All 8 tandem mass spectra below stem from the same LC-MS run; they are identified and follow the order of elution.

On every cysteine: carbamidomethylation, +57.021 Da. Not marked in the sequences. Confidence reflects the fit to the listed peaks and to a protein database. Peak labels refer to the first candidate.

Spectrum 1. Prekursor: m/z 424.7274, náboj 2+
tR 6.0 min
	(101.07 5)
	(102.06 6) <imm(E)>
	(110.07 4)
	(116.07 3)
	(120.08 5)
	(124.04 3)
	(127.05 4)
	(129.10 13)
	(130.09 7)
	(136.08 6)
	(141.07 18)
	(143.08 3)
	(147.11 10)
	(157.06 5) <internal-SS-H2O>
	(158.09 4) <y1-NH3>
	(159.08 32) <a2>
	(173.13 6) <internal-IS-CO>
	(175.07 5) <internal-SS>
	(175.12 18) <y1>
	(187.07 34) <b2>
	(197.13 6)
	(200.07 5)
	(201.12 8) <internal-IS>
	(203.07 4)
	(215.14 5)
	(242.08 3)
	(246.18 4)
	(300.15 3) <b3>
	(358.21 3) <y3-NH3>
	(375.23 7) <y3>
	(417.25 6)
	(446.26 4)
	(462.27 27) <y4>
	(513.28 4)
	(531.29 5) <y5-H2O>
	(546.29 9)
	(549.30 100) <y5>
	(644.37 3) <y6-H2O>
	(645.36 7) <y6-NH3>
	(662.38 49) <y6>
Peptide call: GEISSSIR, 99%
Monoisotopic mass: 847.4399 Da | Bonds covered: 5 of 7

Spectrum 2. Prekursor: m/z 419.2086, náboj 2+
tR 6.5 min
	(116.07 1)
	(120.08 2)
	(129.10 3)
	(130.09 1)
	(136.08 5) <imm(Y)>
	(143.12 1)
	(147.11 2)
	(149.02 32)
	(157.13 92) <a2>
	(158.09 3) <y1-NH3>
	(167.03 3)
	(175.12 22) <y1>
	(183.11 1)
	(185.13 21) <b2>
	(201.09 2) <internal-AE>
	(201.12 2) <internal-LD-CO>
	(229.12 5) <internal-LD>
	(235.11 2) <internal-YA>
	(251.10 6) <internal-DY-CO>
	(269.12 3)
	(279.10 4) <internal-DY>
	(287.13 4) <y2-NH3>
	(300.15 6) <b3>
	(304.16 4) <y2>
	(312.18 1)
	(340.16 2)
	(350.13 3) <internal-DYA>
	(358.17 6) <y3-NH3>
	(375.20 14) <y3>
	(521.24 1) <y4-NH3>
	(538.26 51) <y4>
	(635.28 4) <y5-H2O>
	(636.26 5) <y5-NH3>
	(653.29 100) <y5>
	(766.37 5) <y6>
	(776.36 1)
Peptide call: ALDYAER, 99%
Monoisotopic mass: 836.4028 Da | Bonds covered: 6 of 6

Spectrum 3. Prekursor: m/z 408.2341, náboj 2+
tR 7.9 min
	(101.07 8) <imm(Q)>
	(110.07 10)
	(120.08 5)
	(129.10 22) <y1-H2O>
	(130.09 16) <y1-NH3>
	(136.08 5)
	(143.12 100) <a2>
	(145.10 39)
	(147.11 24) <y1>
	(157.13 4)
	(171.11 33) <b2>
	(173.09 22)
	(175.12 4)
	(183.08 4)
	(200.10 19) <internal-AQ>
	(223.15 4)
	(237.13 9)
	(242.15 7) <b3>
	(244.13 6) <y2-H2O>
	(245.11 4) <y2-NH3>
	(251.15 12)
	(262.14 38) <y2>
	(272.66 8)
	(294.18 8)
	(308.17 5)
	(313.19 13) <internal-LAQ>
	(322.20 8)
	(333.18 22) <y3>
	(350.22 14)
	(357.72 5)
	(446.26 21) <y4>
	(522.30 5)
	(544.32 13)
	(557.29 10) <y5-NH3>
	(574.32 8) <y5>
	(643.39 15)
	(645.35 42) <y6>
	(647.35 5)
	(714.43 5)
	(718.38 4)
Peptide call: GLAQLADK, 99%
Monoisotopic mass: 814.4549 Da | Bonds covered: 6 of 7

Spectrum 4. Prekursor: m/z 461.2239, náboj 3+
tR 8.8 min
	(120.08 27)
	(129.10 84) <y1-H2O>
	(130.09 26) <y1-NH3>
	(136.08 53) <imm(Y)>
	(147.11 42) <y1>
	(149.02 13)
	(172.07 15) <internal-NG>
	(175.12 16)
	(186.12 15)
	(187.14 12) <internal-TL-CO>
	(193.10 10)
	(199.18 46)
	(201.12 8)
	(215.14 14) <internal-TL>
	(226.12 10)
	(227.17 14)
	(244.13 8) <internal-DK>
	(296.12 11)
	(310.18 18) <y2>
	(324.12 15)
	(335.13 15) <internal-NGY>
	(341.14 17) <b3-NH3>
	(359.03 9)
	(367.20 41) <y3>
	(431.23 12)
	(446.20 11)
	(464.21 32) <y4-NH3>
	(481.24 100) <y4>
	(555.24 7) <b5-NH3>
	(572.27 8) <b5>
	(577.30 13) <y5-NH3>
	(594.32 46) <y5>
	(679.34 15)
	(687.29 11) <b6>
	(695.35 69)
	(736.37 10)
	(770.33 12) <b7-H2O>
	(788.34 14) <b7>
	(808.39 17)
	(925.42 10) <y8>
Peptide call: NDKVDDTLNGYK, 99%
Monoisotopic mass: 1380.6521 Da | Bonds covered: 8 of 11

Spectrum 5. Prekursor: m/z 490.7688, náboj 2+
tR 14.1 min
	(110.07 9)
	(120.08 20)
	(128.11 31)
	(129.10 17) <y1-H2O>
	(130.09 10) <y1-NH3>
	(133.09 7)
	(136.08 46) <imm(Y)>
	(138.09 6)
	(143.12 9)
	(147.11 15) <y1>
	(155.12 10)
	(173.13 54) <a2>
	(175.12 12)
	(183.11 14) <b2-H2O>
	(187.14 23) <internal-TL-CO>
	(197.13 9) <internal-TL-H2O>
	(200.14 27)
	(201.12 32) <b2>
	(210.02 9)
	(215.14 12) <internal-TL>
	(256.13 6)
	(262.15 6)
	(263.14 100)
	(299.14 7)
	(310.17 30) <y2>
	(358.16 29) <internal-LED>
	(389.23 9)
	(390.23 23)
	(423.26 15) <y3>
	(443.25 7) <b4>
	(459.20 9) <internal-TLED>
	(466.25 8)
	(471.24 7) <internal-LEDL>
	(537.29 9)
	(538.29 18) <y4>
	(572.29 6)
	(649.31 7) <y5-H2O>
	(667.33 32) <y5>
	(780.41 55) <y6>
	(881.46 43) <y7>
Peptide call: VTLEDLYK, 99%
Monoisotopic mass: 979.5226 Da | Bonds covered: 7 of 7

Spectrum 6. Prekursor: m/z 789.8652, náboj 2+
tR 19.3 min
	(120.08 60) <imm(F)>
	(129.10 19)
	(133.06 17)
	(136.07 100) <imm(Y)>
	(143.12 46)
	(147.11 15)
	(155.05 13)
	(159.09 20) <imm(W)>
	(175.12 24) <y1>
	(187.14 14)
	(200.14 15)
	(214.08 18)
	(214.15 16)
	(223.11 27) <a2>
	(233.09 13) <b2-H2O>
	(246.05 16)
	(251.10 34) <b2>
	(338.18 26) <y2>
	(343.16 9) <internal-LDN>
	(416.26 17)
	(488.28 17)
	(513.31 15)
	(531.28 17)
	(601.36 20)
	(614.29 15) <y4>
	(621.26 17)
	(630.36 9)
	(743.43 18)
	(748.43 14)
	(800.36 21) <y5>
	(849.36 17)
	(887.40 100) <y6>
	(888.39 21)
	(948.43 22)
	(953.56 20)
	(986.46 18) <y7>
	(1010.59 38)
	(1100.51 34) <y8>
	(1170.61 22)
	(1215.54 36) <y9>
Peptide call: YSLDNVSWFEYR, 99%
Monoisotopic mass: 1577.7151 Da | Bonds covered: 9 of 11

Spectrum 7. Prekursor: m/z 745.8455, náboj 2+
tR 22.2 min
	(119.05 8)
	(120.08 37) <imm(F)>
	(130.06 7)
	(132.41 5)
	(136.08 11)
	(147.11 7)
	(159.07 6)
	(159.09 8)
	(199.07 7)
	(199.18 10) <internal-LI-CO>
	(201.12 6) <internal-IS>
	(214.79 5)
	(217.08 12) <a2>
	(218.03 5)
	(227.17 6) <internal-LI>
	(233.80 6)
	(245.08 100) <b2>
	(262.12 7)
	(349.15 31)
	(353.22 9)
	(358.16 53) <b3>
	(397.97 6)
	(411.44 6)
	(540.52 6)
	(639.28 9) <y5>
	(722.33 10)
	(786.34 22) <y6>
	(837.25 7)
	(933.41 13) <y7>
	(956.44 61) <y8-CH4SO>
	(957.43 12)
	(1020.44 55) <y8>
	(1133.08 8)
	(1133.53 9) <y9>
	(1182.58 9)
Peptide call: DELISFFTEM(ox)SR, 99%
Monoisotopic mass: 1489.6759 Da | Bonds covered: 6 of 11

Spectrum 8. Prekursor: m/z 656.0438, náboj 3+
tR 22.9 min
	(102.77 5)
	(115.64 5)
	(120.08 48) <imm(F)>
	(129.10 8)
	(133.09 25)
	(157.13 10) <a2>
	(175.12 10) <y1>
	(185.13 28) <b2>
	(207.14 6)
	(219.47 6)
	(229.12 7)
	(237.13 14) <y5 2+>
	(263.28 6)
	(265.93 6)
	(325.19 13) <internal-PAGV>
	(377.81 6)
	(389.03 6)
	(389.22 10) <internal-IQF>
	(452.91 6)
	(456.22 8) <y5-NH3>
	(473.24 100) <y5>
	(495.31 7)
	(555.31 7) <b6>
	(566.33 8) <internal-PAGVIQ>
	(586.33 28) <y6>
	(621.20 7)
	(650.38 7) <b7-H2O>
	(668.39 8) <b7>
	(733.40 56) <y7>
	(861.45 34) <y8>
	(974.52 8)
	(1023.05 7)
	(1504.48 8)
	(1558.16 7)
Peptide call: ALLEAGLPAGVIQFLPGSGR, 90%
Monoisotopic mass: 1965.1047 Da | Bonds covered: 8 of 19

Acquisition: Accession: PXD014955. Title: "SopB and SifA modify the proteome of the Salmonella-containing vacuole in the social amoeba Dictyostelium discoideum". Organisms in this study: Dictyostelium discoideum and Salmonella enterica subsp. enterica serovar Typhimurium str. 14028S. The study asks how the Salmonella Typhimurium effectors SopB and SifA remodel the Salmonella-containing vacuole in the amoeba Dictyostelium discoideum. Fractions enriched in the vacuoles were isolated from amoebae infected with wild-type, sopB or sifA bacteria and analysed by gel-fractionated shotgun proteomics. Peptides were produced with trypsin as the protease. The instrument in this experiment was Q Exactive; ions were fragmented by HCD.